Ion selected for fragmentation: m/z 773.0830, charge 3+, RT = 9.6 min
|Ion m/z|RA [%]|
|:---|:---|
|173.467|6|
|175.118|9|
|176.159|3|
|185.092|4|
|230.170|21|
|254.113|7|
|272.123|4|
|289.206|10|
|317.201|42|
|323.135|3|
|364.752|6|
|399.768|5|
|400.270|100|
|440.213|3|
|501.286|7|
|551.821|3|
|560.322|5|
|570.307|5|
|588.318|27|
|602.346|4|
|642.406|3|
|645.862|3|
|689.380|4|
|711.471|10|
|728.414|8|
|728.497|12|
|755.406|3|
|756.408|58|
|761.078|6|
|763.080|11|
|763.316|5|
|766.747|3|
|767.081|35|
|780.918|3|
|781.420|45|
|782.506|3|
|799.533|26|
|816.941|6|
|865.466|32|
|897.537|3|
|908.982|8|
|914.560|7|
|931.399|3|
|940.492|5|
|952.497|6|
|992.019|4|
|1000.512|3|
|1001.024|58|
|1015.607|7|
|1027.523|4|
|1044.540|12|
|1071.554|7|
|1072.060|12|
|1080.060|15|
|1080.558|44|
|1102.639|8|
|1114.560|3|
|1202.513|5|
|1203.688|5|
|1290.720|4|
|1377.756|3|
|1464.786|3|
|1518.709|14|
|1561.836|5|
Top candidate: [TMT6plex]-SPSSPAPSSSTSTDAPVK[TMT6plex]R
Confidence: 99%
Other candidates: n/a
PTMs: a TMT 6/10/11-plex tag on the N-terminus and a TMT 6/10/11-plex tag on K18
Precursor mass error: -2.4 ppm
Backbone bonds with an ion: 16 of 18
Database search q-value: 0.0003
Source protein: Uncharacterized protein (CTHT_0013260, G0S1E0)
Taxon: Chaetomium thermophilum
Annotation: 400.270 = y5^2, 1001.024 = y18^2, 756.408 = b6, 781.420 = y13^2, 317.201 = b1, 767.081 = parent-H2O^3, 865.466 = y15^2, 588.318 = b4, 799.533 = y5, 230.170 = intact tag, 1518.709 = b14, 728.497 = y4, 1072.060 = b18^2, 289.206 = a1, 711.471 = y4-NH3, 175.118 = y1, 908.982 = y16^2, 1102.639 = y8, 728.414 = a6, 914.560 = y6, 254.113 = int(PSS-H2O), 1015.607 = y7, 501.286 = b3, 364.752 = y4^2, 952.497 = y17^2, 816.941 = y14^2, 940.492 = b8, 570.307 = b4-H2O, 1203.688 = y9, 1561.836 = y13, 560.322 = a4, 1027.523 = b9, 992.019 = y18-H2O^2, 602.346 = y9^2, 689.380 = y11^2, 1290.720 = y10, 185.092 = int(PS), 272.123 = int(PSS), 1464.786 = y12, 645.862 = y10^2, 551.821 = y8^2, 782.506 = y5-NH3, 1114.560 = b10, 440.213 = int(PSSPA), 1377.756 = y11, 897.537 = y6-NH3

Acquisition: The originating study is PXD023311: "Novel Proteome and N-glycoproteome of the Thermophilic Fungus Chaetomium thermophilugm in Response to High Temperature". Origin (species): Thermochaetoides thermophila. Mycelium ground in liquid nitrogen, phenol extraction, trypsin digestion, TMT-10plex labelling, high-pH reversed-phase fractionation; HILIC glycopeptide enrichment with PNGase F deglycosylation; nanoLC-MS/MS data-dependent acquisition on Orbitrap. Experimental condition: strain: CGMCC 3.17990; material: mycelium; medium: CCM medium; time: 3 days growth; temperature: 30, 50 and 55 °C mixed in one TMT set; fraction: 7. The protease here was trypsin. Recorded with HCD fragmentation (instrument: Q Exactive Plus).